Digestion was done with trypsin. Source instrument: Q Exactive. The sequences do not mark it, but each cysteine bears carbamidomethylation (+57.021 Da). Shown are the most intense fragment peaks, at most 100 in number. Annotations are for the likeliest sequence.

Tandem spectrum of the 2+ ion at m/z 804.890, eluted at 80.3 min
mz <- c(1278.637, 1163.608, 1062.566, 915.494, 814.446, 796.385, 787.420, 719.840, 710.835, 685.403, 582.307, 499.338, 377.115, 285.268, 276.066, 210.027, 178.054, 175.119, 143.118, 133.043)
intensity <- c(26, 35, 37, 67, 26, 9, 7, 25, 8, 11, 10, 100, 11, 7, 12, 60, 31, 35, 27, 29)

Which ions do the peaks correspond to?
mz,ion
175.119,y1 +R
499.338,y4 +PVK
685.403,y6 +AD
814.446,y7 +E
915.494,y8 +T
1062.566,y9 +F
1163.608,y10 +T
582.307,y10^2
1278.637,y11 +D
719.840,y12^2 +C
710.835,y12-H2O^2
143.118,a2
796.385,prec-NH3^2
276.066,int(CD)
377.115,int(CDT)
133.043,immonium C(cam)

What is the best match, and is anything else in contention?
GLCDTFTEADPVKR (confidence 0.90) or GICDTFTEADPVKR (confidence 0.10)
I/L variants: identical fragment masses.

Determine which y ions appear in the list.
y1, y4, y6, y7, y8, y9, y10, y11 and y12.

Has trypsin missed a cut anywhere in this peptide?
The number of missed sites is 1: after K13.